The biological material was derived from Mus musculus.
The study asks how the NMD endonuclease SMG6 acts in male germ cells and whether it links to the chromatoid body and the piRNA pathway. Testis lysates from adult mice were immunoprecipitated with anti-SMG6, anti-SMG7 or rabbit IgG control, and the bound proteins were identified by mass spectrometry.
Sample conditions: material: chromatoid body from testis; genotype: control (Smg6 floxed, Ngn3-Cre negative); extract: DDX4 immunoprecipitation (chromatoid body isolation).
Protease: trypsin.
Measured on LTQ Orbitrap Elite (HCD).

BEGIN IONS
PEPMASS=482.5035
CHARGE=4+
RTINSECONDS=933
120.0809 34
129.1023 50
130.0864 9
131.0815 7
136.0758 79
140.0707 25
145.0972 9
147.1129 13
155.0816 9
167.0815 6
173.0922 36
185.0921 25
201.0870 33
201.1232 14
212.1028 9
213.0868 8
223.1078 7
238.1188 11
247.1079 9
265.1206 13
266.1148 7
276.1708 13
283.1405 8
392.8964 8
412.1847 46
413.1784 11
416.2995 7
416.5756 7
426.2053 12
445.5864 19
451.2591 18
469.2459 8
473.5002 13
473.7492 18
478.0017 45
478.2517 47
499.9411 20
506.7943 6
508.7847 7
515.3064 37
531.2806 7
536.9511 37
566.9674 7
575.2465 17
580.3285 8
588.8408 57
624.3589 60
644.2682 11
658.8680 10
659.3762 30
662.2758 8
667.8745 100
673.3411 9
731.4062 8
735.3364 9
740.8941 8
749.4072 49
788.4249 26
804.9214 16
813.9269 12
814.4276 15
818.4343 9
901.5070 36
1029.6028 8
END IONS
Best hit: QTAEYSAFKLENERLK
Certainty: near certain, 99%
Modifications: none
Elemental formula: C85H135N23O28
Calculated mass: 1925.9847 Da
Precursor mass error: +0.1 ppm
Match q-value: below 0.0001
Source protein: Outer dense fiber protein 2 (Odf2, A3KGV1)
Protein positions: 497-512
Peak assignments: F immonium = 120.0809, y_1-18 = 129.1023, y_1-17 = 130.0864, Y immonium = 136.0758, internal TA-28 = 145.0972, y_1 = 147.1129, internal TA-18 = 155.0816, internal TA = 173.0922, internal AE = 201.0870, b_2-18 = 212.1028, b_2-17 = 213.0868, internal FK = 276.1708, b_3-18 = 283.1405, y_9^3+ = 392.8964, b_4-18 = 412.1847, y_3 = 416.2995, y_10^3+ = 416.5756, y_11^3+ = 445.5864, y_7^2+ = 451.2591, prec-18^4+ = 478.0017, prec-17^4+ = 478.2517, y_12^3+ = 499.9411, y_8-17^2+ = 506.7943, y_8^2+ = 515.3064, b_5-18 = 575.2465, y_9-17^2+ = 580.3285, y_9^2+ = 588.8408, y_10^2+ = 624.3589, y_11-18^2+ = 658.8680, b_6-18 = 662.2758, y_11^2+ = 667.8745, y_12-17^2+ = 740.8941, y_12^2+ = 749.4072, y_6 = 788.4249, y_13-18^2+ = 804.9214, y_13^2+ = 813.9269, y_13^2+ M+1 = 814.4276, y_7 = 901.5070, y_8 = 1029.6028